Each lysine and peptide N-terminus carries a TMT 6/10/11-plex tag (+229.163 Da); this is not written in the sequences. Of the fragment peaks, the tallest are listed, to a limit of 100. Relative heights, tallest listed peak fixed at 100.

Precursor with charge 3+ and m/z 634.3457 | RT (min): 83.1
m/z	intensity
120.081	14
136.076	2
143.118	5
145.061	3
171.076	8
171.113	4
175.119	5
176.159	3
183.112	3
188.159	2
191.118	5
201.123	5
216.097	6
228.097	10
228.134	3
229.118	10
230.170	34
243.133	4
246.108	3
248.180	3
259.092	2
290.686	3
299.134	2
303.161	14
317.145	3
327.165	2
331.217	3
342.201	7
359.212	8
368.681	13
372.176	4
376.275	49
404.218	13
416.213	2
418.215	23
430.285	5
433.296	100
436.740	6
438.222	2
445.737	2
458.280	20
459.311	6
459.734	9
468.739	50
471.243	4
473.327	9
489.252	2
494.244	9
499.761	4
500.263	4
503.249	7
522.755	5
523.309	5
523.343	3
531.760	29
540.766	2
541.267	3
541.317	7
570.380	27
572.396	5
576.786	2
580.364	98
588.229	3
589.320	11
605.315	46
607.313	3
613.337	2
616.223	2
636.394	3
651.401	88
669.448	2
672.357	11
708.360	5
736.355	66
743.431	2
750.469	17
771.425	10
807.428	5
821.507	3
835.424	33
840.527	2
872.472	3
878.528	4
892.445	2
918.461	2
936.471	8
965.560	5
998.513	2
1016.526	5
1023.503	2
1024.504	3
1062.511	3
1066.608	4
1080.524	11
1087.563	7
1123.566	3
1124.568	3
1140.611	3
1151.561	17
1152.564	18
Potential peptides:
* EVM[Oxidation]MVTSGAVAFGK, probability 95%
Chemical formula: C78[13C]8H143N17[15N]2O24S2
Monoisotopic mass: 1900.0204 Da
Precursor mass error: -2.7 ppm
Matched intensity: 68%
From protein: Delta-1-pyrroline-5-carboxylate synthase (P5CS, Q9VNW6)
Organism: Drosophila melanogaster
Assigned peaks: y2 at 433.296 | y3 at 580.364 | y4 at 651.401 | b4 at 736.355 | y1 at 376.275 | b3 at 605.315 | tag ion at 230.170 | b5 at 835.424 | b2 at 458.280 | b9 isotope at 1152.564 | y5 at 750.469 | b9 at 1151.561 | F immonium at 120.081 | b4-CH4SO at 672.357 | b8 at 1080.524 | TSG-H2O internal at 228.097 | b5-CH4SO at 771.425 | b1 at 359.212 | b6 at 936.471 | b3-CH4SO at 541.317 | b9-CH4SO at 1087.563 | SGA internal at 216.097 | a2 at 430.285 | AV-CO internal at 143.118 | VT internal at 201.123 | a4 at 708.360 | b8-CH4SO at 1016.526 | a5 at 807.428 | y8 at 965.560 | AV internal at 171.113 | y7 at 878.528 | y9 at 1066.608 | TSGA internal at 317.145 | b6-CH4SO at 872.472 | a9 isotope at 1124.568 | TSG internal at 246.108 | a1 at 331.217 | SG internal at 145.061 | y6 at 821.507 | a9 at 1123.566 | GAV internal at 228.134 | b8-H2O at 1062.511 | b7 isotope at 1024.504 | y3^2+ at 290.686 | VT-H2O internal at 183.112 | b7 at 1023.503 | b6-H2O at 918.461

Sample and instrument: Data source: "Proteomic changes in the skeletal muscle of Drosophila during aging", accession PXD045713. Species: Drosophila melanogaster. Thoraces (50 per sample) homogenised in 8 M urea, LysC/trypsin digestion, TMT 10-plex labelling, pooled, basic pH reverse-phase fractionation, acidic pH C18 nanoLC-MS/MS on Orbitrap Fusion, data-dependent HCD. Recorded for this sample: run type: fraction series; strain: w1118; material: thorax (skeletal muscle), male; mixed conditions: age 1 week and 8 weeks; fraction: 4. Digestion protease: trypsin. Acquisition details: instrument Orbitrap Fusion, fragmentation HCD.